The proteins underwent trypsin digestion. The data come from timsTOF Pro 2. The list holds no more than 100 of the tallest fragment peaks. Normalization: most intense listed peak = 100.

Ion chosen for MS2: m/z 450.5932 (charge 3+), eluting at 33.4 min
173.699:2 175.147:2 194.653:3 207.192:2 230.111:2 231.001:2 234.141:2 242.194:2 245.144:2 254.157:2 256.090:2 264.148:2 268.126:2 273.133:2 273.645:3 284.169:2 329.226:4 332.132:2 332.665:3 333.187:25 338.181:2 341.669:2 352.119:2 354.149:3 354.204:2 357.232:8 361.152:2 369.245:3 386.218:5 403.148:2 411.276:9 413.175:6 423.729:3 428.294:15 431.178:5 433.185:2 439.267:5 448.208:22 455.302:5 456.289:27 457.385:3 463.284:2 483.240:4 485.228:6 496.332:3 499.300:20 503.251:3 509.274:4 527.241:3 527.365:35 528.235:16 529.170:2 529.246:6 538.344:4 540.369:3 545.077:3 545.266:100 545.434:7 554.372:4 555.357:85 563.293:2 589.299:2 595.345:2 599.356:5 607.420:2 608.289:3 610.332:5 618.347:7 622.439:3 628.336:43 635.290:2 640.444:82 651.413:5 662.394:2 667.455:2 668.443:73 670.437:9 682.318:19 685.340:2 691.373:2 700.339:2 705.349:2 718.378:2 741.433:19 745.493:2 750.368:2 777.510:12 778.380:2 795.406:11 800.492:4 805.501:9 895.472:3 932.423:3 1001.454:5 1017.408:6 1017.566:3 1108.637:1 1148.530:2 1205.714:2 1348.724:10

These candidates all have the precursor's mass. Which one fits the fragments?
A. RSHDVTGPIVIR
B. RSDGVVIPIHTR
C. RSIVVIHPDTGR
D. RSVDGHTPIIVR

Best fit: C
Looking at matched b and y ions, we get 0 for A, 0 for B, 12 for C and 0 for D.

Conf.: 99%
Peak labels: 273.13 -> y5²⁺, 329.23 -> a3, 332.67 -> y6-H2O²⁺, 333.19 -> y3, 341.67 -> y6²⁺, 428.29 -> a4, 431.18 -> y4-NH3, 439.27 -> b4-NH3, 448.21 -> y4, 456.29 -> b4, 527.37 -> a5, 528.24 -> y5-NH3, 538.34 -> b5-NH3, 545.27 -> y5, 555.36 -> b5, 640.44 -> a6, 651.41 -> b6-NH3, 668.44 -> b6, 682.32 -> y6, 778.38 -> y7-NH3, 795.41 -> y7, 805.50 -> b7, 1017.57 -> b9